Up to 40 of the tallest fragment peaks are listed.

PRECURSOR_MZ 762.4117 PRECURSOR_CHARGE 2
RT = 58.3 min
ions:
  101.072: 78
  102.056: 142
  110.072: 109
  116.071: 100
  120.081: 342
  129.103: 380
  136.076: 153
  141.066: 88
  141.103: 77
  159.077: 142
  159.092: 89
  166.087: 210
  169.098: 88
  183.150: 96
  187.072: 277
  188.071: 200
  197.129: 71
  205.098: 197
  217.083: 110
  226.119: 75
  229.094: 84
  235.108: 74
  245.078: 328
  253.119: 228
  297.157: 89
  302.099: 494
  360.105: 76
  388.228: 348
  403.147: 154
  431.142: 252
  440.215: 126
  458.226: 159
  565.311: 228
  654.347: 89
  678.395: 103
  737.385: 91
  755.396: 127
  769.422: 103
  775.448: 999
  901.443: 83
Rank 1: APSTTPVTPAQNNLL
Conf.: strong, 90%
Not ruled out: none
Precursor mass error: +6.4 ppm; Bonds covered: 4 of 14; Source protein: Clathrin coat assembly protein AP180 (Snap91, Q61548); Location: 677-691; Organism: Mus musculus; Observed mass: 1522.809 Da
Assigned peaks: 458.226 (b5), 755.396 (b8), 440.215 (b5-18), 769.422 (y7), 737.385 (b8-18), 654.347 (b7), 169.098 (b2), 101.072 (immonium Q), 141.103 (a2)

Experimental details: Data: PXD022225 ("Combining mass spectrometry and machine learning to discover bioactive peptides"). Source organism: Mus musculus. Sample conditions: material: brain; strain: C57BL/KS; genotype: Lepr db/+; health: lean control; time: age 15 weeks. The analysis was done without digesting the sample with a protease. The technique used to fragment the peptides was HCD.